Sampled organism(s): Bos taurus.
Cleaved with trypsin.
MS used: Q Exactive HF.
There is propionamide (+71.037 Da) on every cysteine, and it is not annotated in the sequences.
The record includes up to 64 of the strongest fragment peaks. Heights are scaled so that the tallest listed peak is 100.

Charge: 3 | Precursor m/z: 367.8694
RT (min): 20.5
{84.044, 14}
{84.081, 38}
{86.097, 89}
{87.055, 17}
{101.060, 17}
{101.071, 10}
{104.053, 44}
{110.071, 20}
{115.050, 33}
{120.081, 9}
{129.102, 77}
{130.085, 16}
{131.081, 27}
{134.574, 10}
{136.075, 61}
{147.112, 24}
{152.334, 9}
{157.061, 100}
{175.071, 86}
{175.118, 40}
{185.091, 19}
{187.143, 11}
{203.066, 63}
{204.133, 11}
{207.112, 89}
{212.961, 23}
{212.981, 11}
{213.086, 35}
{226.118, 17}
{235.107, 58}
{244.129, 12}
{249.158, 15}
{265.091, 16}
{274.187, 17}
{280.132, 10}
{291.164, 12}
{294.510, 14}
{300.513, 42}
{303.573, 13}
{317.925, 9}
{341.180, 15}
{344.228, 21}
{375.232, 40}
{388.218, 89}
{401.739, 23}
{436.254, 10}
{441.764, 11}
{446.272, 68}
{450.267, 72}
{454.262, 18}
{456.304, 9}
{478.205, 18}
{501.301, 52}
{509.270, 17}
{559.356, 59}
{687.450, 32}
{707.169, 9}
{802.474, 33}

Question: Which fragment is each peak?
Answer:
  84.081 Imm-K-NH3
  86.097 Imm-L/I
  175.071 a2
  175.118 y1
  203.066 b2
  274.187 y2
  300.513 y8 3+
  341.180 internal PDK
  344.228 y6 2+
  375.232 y3
  401.739 y7 2+
  446.272 y4
  450.267 y8 2+
  454.262 internal PDKL
  559.356 y5
  687.450 y6
  802.474 y7

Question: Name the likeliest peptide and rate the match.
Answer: SDPDKLATVR
Confidence in the match: high, 99%
Runners-up: n/a